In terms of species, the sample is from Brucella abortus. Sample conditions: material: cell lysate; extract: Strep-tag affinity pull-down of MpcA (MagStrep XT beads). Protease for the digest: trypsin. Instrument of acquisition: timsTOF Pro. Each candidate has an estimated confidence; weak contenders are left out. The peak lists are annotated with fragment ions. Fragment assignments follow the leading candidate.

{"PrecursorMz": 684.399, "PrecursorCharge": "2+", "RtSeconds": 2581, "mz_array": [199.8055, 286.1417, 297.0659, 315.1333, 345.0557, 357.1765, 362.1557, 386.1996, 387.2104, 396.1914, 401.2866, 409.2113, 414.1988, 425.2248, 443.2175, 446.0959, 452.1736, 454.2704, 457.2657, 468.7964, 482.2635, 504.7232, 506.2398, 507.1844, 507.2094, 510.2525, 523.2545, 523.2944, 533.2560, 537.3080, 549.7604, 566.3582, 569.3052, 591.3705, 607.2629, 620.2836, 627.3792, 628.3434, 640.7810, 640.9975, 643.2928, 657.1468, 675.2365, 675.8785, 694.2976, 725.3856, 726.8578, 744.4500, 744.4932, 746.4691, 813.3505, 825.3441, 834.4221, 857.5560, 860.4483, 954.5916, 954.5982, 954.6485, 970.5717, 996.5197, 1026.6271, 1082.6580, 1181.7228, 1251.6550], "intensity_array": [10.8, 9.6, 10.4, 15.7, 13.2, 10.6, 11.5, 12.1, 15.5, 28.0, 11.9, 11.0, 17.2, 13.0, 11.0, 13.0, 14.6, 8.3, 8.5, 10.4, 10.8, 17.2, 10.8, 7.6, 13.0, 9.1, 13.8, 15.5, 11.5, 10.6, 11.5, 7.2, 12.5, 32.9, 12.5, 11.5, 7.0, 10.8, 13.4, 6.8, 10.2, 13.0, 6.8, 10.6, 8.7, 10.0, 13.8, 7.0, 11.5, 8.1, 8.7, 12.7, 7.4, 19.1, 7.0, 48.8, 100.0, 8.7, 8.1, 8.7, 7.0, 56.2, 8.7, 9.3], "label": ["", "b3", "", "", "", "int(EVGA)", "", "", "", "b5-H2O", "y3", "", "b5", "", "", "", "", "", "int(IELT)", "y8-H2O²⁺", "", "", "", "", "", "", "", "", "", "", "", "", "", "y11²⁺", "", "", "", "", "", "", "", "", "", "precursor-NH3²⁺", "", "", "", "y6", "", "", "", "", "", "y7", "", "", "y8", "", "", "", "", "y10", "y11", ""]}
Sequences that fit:
  GEVGAPIELTILR, 99%
Modifications: none; Molecular formula: C61H106N16O19; Calculated monoisotopic mass: 1366.7820 Da; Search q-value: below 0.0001; Protein: Carboxyl-terminal protease (BruAb1_1816, Q57B53); Protein positions: 159-171; Taxon: Brucella abortus; Neutral mass: 1366.783 Da; Order taken from the database: G1-E2, G4-A5, E8-T10, I11-R13